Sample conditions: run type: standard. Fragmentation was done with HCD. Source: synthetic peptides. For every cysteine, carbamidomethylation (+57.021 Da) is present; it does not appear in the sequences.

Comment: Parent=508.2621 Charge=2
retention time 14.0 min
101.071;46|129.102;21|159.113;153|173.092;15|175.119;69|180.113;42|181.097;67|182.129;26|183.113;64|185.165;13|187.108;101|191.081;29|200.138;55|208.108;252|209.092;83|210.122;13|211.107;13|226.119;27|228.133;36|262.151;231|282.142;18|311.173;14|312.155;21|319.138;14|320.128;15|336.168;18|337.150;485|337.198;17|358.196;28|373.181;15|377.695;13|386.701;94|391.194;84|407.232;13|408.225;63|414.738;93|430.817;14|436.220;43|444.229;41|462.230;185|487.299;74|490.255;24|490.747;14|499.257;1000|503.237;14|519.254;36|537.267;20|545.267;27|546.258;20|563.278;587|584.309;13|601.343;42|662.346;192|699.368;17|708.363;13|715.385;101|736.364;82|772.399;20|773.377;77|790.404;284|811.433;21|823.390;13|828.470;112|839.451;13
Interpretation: QPQVTAESR
ID confidence: high, 99%
Modified residues: none | Theoretical neutral mass: 1014.5094 Da | Precursor error: +0.2 ppm | Bond coverage: 8 of 8 | Neutral mass: 1014.510 Da | Order taken from the database: none
Fragment annotation:
101.071;46 a1|129.102;21 unassigned|159.113;153 unassigned|173.092;15 internal TA|175.119;69 y1|180.113;42 unassigned|181.097;67 unassigned|182.129;26 unassigned|183.113;64 unassigned|185.165;13 unassigned|187.108;101 unassigned|191.081;29 unassigned|200.138;55 internal QV-CO|208.108;252 b2-H2O|209.092;83 b2-NH3|210.122;13 unassigned|211.107;13 unassigned|226.119;27 b2|228.133;36 internal QV|262.151;231 y2|282.142;18 y5++|311.173;14 unassigned|312.155;21 unassigned|319.138;14 unassigned|320.128;15 unassigned|336.168;18 b3-H2O|337.150;485 b3-NH3|337.198;17 unassigned|358.196;28 unassigned|373.181;15 y3-H2O|377.695;13 unassigned|386.701;94 y7-H2O++|391.194;84 y3|407.232;13 unassigned|408.225;63 unassigned|414.738;93 unassigned|430.817;14 unassigned|436.220;43 b4-NH3|444.229;41 y8++|462.230;185 y4|487.299;74 unassigned|490.255;24 unassigned|490.747;14 unassigned|499.257;1000 p-H2O++|503.237;14 unassigned|519.254;36 unassigned|537.267;20 b5-NH3|545.267;27 y5-H2O|546.258;20 unassigned|563.278;587 y5|584.309;13 unassigned|601.343;42 unassigned|662.346;192 y6|699.368;17 unassigned|708.363;13 unassigned|715.385;101 unassigned|736.364;82 b7-H2O|772.399;20 y7-H2O|773.377;77 y7-NH3|790.404;284 y7|811.433;21 unassigned|823.390;13 b8-H2O|828.470;112 unassigned|839.451;13 unassigned